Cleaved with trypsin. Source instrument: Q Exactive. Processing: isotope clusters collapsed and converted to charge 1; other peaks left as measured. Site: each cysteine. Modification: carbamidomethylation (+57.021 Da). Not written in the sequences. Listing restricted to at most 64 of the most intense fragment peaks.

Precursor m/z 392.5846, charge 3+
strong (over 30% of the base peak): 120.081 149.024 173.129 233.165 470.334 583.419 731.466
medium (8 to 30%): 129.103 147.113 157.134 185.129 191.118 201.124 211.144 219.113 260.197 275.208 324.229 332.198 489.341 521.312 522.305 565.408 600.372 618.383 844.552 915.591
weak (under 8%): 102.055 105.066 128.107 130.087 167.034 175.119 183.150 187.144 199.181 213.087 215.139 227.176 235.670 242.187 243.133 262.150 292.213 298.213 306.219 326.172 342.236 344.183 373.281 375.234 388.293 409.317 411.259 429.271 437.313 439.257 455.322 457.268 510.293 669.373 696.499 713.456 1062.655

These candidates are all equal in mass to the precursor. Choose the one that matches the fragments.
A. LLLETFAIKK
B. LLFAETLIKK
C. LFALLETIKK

C, peptide LFALLETIKK. The b and y ions that match come to 5 for A, 6 for B and 10 for C.

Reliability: 99%
Fragment assignments: y1 (147.113); y2 (275.208); y3 (388.293); y4 (489.341); y5 (618.383); y6 (731.466); y7 (844.552); y8 (915.591); y9 (1062.655); b3 (332.198); y1-H2O (129.103); y1-NH3 (130.087); y5-H2O (600.372); y6-H2O (713.456); a2 (233.165); ALL internal (298.213); LET-H2O internal (326.172); LET internal (344.183); LLET internal (457.268); E immonium (102.055); F immonium (120.081)